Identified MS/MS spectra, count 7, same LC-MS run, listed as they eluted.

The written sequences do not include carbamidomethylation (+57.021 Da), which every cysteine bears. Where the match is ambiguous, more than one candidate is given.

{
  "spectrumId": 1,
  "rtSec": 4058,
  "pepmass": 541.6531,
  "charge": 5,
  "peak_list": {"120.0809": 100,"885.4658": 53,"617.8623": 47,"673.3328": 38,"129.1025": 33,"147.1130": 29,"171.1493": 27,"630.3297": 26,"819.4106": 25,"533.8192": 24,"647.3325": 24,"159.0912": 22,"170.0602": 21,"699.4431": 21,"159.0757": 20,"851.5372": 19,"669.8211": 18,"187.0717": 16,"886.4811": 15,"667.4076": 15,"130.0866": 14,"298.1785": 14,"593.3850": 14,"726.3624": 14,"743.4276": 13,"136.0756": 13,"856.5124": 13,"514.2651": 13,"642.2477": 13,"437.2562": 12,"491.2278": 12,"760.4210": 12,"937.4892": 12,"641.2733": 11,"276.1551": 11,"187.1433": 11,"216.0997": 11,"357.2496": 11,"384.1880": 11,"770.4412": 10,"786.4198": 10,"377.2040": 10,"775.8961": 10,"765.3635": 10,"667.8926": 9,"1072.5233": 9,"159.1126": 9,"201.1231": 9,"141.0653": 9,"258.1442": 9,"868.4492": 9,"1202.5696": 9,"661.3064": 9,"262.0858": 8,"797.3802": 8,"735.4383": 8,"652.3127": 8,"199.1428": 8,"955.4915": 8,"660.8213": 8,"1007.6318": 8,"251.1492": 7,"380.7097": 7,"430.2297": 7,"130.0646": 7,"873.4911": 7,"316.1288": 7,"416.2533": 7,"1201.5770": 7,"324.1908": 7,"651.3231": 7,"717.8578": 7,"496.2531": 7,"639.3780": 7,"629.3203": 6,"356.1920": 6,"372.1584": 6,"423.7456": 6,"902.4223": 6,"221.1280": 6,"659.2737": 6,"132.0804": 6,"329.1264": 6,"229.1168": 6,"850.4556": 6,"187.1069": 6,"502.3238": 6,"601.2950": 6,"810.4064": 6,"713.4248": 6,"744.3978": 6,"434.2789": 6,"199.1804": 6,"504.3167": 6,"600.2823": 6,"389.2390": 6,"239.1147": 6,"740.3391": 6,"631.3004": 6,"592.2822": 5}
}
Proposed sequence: WEAGNTFTCSVLHEGLHNHHTEK
Reliability: confident
Fragment matches: 120.0809 (Imm-F) | 129.1025 (y1-H2O) | 147.1130 (y1) | 819.4106 (y14(2+)) | 159.0912 (Imm-W) | 669.8211 (y11(2+)) | 130.0866 (y1-NH3) | 726.3624 (y12(2+)) | 514.2651 (y4) | 642.2477 (b6-NH3) | 641.2733 (b6-H2O) | 276.1551 (y2) | 377.2040 (y3) | 775.8961 (y13(2+)) | 765.3635 (y6) | 1072.5233 (y9) | 258.1442 (y2-H2O) | 661.3064 (y11-NH3(2+)) | 660.8213 (y11-H2O(2+)) | 316.1288 (b2) | 1201.5770 (y10) | 651.3231 (y5) | 717.8578 (y12-NH3(2+)) | 496.2531 (y4-H2O) | 902.4223 (y7) | 659.2737 (b6) | 601.2950 (y10(2+)) | 810.4064 (y14-H2O(2+)) | 592.2822 (y10-H2O(2+))

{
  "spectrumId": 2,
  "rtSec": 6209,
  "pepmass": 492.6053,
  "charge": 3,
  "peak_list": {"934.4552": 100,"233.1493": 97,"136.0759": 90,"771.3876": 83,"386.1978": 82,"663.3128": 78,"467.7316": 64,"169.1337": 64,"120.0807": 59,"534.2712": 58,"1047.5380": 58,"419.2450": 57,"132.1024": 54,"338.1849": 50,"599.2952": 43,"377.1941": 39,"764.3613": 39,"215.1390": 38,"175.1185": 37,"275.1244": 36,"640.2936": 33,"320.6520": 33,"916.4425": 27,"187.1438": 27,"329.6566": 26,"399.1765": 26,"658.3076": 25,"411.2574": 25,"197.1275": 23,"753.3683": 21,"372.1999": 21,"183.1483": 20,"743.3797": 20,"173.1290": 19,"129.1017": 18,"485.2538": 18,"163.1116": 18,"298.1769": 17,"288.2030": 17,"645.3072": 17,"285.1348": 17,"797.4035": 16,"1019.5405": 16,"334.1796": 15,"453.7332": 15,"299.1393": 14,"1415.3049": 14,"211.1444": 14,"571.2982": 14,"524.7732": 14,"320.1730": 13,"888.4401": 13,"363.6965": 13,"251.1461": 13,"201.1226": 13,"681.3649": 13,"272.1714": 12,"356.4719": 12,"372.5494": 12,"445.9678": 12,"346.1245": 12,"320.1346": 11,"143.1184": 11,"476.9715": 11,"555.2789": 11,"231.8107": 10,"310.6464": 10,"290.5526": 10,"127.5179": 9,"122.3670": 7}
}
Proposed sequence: HHGPQTLYLPVTL
Reliability: confident
Fragment matches: 934.4552 (b8) | 233.1493 (y2) | 136.0759 (Imm-Y) | 771.3876 (b7) | 386.1978 (b7(2+)) | 467.7316 (b8(2+)) | 169.1337 (internal-PV-CO) | 1047.5380 (b9) | 132.1024 (y1) | 377.1941 (b7-H2O(2+)) | 215.1390 (y2-H2O) | 275.1244 (b2) | 640.2936 (b6-H2O) | 320.6520 (b6-H2O(2+)) | 916.4425 (b8-H2O) | 329.6566 (b6(2+)) | 658.3076 (b6) | 411.2574 (y4-H2O) | 197.1275 (internal-PV) | 753.3683 (b7-H2O) | 183.1483 (internal-LP-CO) | 173.1290 (internal-VT-CO) | 298.1769 (internal-PVT) | 1019.5405 (a9) | 211.1444 (internal-LP) | 201.1226 (internal-VT)

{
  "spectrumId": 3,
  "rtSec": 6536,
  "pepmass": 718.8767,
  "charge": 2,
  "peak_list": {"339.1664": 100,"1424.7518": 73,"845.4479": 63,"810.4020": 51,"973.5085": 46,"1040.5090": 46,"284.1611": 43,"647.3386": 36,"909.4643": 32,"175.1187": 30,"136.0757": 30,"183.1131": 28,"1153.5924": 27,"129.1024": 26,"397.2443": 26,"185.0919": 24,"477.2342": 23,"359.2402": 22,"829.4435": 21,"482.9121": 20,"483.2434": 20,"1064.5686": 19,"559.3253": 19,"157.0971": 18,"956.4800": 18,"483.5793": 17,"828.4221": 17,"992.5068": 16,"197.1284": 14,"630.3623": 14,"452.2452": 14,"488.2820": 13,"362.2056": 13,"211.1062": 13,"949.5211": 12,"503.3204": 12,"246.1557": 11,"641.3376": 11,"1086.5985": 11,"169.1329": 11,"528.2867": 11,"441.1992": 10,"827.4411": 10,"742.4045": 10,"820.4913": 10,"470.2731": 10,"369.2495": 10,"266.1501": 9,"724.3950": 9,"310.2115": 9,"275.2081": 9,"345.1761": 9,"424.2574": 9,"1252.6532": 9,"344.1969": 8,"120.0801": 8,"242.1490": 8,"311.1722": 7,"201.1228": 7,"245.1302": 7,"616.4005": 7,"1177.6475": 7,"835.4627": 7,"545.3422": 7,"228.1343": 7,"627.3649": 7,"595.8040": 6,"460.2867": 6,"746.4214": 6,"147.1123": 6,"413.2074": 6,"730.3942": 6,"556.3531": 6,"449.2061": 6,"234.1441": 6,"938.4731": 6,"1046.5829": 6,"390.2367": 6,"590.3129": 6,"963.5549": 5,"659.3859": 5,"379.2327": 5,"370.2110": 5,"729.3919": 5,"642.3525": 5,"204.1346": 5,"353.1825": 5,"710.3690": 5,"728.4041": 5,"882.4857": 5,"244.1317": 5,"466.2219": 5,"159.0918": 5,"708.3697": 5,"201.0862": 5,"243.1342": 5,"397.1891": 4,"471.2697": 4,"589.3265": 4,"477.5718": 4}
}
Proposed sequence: SPVLMVYGLDQSK
Reliability: confident
Fragment matches: 810.4020 (y7) | 1040.5090 (y9) | 284.1611 (b3) | 647.3386 (y6) | 909.4643 (y8) | 136.0757 (Imm-Y) | 1153.5924 (y10) | 129.1024 (y1-H2O) | 397.2443 (b4) | 185.0919 (b2) | 477.2342 (y4) | 829.4435 (b8-H2O) | 157.0971 (a2) | 362.2056 (y3) | 528.2867 (b5) | 369.2495 (a4) | 266.1501 (b3-H2O) | 310.2115 (internal-PVL) | 345.1761 (y3-NH3) | 1252.6532 (y11) | 344.1969 (y3-H2O) | 627.3649 (b6) | 147.1123 (y1) | 449.2061 (internal-YGLD) | 234.1441 (y2) | 590.3129 (y5) | 379.2327 (b4-H2O) | 710.3690 (precursor-NH3(2+)) | 397.1891 (y7-NH3(2+))

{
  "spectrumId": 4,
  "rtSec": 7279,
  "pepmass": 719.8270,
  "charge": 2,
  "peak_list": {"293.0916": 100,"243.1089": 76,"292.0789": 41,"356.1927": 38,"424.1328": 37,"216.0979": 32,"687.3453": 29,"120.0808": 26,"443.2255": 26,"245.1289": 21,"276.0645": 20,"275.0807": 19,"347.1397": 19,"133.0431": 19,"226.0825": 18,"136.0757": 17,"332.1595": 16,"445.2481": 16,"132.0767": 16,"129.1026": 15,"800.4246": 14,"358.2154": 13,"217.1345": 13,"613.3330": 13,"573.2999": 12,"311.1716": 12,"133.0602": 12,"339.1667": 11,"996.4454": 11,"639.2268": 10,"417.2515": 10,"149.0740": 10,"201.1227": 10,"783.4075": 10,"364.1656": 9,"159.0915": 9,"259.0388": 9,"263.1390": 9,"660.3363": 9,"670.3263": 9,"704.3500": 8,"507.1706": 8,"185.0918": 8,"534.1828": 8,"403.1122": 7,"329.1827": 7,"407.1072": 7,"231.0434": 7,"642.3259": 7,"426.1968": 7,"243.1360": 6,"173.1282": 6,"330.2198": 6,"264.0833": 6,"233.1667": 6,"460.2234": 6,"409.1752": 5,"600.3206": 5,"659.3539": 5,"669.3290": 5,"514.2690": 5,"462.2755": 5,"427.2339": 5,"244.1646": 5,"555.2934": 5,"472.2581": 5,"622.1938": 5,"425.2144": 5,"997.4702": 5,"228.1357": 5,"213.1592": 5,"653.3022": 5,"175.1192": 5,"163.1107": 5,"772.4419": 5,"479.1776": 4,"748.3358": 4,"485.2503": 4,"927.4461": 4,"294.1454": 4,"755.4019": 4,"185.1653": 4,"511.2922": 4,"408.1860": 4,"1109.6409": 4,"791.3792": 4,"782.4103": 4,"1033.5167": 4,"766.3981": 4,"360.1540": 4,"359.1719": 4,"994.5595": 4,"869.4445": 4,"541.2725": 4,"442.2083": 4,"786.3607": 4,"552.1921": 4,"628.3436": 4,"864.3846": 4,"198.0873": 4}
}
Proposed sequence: NQISPFISQMCN
Reliability: confident
Fragment matches: 293.0916 (y2) | 243.1089 (b2) | 292.0789 (internal-MC) | 356.1927 (b3) | 424.1328 (y3) | 216.0979 (internal-SQ) | 687.3453 (b6) | 120.0808 (Imm-F) | 443.2255 (b4) | 245.1289 (internal-PF) | 276.0645 (y2-NH3) | 275.0807 (y2-H2O) | 347.1397 (internal-SQM) | 133.0431 (Imm-C(cam)) | 226.0825 (b2-NH3) | 332.1595 (internal-SPF) | 445.2481 (internal-ISPF) | 800.4246 (b7) | 358.2154 (internal-PFI) | 217.1345 (internal-PF-CO) | 573.2999 (internal-PFISQ) | 311.1716 (internal-QIS-H2O) | 133.0602 (y1) | 339.1667 (b3-NH3) | 639.2268 (y5) | 201.1227 (internal-IS) | 783.4075 (b7-NH3) | 670.3263 (b6-NH3) | 507.1706 (internal-SQMC) | 185.0918 (internal-SP) | 534.1828 (y4-H2O) | 329.1827 (internal-QIS) | 407.1072 (y3-NH3) | 426.1968 (b4-NH3) | 173.1282 (internal-IS-CO) | 264.0833 (internal-MC-CO) | 460.2234 (internal-ISQM) | 659.3539 (a6) | 669.3290 (b6-H2O) | 622.1938 (y5-NH3) | 425.2144 (b4-H2O) | 782.4103 (b7-H2O) | 869.4445 (b8-H2O) | 552.1921 (y4) | 198.0873 (internal-SQ-H2O)

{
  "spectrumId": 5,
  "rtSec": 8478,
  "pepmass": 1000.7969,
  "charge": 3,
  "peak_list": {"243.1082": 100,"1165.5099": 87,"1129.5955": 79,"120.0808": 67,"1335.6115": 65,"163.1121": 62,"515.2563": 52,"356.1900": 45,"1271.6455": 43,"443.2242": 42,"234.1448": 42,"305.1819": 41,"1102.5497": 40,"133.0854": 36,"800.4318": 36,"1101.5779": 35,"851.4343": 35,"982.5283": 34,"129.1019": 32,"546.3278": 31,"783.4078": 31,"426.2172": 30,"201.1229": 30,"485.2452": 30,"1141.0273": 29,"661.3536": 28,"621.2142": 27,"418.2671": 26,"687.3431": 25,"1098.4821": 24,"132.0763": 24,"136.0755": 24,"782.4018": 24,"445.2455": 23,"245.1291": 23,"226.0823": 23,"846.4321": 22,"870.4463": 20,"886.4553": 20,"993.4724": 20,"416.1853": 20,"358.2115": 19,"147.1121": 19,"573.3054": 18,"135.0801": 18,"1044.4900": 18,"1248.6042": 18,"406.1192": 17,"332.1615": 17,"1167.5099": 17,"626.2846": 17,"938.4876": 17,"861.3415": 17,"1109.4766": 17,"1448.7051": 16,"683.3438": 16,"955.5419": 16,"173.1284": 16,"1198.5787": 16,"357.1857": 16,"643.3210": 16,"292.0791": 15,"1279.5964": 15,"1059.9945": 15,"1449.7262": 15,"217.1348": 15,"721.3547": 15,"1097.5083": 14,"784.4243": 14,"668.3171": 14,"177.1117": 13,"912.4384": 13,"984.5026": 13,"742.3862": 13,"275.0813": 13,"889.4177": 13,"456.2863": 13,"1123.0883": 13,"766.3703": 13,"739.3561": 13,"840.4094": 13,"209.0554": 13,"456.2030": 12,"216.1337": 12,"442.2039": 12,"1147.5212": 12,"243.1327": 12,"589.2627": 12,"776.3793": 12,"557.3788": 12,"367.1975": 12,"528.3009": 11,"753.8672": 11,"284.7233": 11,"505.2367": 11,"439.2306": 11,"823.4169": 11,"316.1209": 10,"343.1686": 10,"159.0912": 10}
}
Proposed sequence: NQISPFISQMCNMLGLGDM[Oxidation]NADQLASK with an M+1 precursor
Reliability: confident
Fragment matches: 243.1082 (b2) | 1165.5099 (y11) | 120.0808 (Imm-F) | 1335.6115 (y13) | 356.1900 (b3) | 443.2242 (b4) | 234.1448 (y2) | 305.1819 (y3) | 800.4318 (b7) | 129.1019 (y1-H2O) | 546.3278 (y5) | 783.4078 (b7-NH3) | 201.1229 (y4-NH3(2+)) | 661.3536 (y6) | 418.2671 (y4) | 687.3431 (b6) | 445.2455 (internal-ISPF) | 226.0823 (b2-NH3) | 846.4321 (y8) | 870.4463 (b8-NH3) | 993.4724 (y9) | 358.2115 (internal-PFI) | 147.1121 (y1) | 573.3054 (internal-PFISQ) | 1044.4900 (y10-CH4SO) | 406.1192 (internal-MCN) | 332.1615 (internal-SPF) | 1448.7051 (y14) | 668.3171 (y13(2+)) | 216.1337 (y2-H2O) | 1147.5212 (y11-H2O)

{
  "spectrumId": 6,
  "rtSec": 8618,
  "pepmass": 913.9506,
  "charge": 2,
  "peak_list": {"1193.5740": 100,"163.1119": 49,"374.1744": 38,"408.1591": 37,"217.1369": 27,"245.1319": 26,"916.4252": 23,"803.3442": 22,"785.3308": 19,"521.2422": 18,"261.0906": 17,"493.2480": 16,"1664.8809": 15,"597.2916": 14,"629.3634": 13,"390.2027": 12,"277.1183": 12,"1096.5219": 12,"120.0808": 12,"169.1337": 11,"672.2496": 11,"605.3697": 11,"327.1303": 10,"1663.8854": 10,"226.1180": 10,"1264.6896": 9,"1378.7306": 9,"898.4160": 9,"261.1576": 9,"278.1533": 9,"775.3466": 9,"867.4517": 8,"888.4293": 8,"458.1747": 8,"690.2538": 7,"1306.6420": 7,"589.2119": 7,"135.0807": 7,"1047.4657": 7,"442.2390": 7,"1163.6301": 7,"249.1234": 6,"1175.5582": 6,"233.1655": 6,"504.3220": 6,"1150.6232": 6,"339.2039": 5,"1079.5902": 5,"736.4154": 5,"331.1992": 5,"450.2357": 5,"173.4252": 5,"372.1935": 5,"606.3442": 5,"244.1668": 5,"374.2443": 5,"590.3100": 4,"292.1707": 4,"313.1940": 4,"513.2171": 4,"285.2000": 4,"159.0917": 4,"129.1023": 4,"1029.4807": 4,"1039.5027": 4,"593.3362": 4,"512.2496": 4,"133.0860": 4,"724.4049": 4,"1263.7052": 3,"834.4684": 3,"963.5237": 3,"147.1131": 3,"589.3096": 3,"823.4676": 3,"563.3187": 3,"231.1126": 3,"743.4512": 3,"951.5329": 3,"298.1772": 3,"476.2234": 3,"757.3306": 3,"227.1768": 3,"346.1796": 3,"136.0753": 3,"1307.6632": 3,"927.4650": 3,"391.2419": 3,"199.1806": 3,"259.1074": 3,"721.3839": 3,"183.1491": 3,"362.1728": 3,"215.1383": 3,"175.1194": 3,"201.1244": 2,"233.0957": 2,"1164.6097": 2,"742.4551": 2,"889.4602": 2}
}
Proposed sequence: IMEFLPGGDMMTLLMK
Reliability: confident
Fragment matches: 1193.5740 (y11) | 374.1744 (b3) | 408.1591 (internal-MEF) | 217.1369 (a2) | 245.1319 (b2) | 521.2422 (b4) | 493.2480 (a4) | 597.2916 (y11(2+)) | 390.2027 (internal-EFL) | 1096.5219 (y10) | 120.0808 (Imm-F) | 605.3697 (y5) | 327.1303 (internal-PGGD) | 278.1533 (y2) | 867.4517 (y7) | 589.2119 (internal-PGGDMM) | 1175.5582 (y11-H2O) | 504.3220 (y4) | 736.4154 (y6) | 372.1935 (internal-EFL-H2O) | 129.1023 (y1-H2O) | 1039.5027 (y9) | 147.1131 (y1) | 346.1796 (a3) | 391.2419 (y3)

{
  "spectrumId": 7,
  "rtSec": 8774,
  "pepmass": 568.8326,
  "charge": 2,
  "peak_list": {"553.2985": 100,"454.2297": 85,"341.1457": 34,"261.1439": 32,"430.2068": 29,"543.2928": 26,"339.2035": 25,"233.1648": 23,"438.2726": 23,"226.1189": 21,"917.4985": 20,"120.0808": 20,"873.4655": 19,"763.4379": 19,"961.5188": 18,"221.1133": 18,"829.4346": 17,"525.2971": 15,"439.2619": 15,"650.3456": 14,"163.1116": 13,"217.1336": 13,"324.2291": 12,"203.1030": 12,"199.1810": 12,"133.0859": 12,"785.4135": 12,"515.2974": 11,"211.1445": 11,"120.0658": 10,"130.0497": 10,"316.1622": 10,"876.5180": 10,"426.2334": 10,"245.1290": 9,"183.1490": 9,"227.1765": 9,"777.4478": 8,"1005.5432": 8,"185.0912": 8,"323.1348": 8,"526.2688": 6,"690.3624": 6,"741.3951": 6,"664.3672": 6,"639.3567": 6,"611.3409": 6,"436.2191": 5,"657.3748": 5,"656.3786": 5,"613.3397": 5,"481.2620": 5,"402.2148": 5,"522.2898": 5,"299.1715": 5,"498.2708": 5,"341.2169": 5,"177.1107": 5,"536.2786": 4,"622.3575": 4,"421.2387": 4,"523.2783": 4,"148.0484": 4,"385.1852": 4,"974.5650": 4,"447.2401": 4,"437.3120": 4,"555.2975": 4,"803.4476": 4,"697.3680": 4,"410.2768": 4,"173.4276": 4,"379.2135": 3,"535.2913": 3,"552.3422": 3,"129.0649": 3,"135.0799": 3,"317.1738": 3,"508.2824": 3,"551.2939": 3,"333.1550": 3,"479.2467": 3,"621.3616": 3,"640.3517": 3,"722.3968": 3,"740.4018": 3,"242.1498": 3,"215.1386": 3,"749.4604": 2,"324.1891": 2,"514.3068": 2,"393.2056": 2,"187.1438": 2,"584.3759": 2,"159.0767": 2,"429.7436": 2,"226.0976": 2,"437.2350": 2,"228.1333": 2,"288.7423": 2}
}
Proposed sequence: DPQLVPILIE
Reliability: confident
Fragment matches: 553.2985 (b5) | 454.2297 (b4) | 341.1457 (b3) | 261.1439 (y2) | 339.2035 (internal-PQL) | 438.2726 (internal-PQLV) | 763.4379 (b7) | 650.3456 (b6) | 324.2291 (internal-PIL) | 130.0497 (y1-H2O) | 876.5180 (b8) | 426.2334 (a4) | 185.0912 (a2) | 323.1348 (b3-H2O) | 436.2191 (b4-H2O) | 341.2169 (internal-QLV) | 536.2786 (b5-NH3) | 622.3575 (a6) | 437.3120 (internal-PILI) | 535.2913 (b5-H2O)

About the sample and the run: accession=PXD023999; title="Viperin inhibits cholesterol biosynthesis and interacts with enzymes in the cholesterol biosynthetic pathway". The sample analysed here came from Homo sapiens. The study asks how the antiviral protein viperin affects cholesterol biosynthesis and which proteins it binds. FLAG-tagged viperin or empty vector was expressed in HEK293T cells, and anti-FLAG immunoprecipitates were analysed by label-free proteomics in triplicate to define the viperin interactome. Proteins were cut into peptides with trypsin. Fragmentation by HCD; spectra measured on Orbitrap Fusion.